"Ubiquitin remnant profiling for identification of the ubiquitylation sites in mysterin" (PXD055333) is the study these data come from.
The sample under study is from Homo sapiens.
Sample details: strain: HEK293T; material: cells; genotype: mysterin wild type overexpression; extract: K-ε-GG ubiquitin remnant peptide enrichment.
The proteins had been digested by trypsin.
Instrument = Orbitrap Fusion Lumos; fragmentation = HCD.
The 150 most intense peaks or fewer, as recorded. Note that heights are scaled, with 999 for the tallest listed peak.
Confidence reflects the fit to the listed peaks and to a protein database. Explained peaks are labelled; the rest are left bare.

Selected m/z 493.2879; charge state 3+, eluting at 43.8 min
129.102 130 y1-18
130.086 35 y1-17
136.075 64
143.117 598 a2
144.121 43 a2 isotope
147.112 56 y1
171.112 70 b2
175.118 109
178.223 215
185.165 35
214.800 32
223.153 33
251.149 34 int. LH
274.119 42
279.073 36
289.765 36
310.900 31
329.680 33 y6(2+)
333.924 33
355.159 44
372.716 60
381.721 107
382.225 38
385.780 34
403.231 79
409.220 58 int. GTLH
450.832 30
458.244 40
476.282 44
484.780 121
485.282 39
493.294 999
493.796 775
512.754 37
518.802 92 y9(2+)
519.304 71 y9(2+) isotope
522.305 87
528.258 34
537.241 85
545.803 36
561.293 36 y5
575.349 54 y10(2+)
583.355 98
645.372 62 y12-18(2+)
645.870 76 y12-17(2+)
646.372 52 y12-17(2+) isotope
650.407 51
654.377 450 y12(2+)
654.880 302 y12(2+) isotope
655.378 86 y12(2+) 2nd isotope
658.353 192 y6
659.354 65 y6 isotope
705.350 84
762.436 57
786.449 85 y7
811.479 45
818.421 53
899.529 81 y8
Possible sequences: {"GIGTLHLKPTANQK": 0.99}
Mods: none
Calculated monoisotopic mass: 1476.8413 Da
Explained intensity: 42%
Protein match: Nuclear pore complex protein Nup50 (NUP50, Q9UKX7)
Species: Homo sapiens
Order not fixed by the main ion series: G1-I2, G3-T4, T10-Q13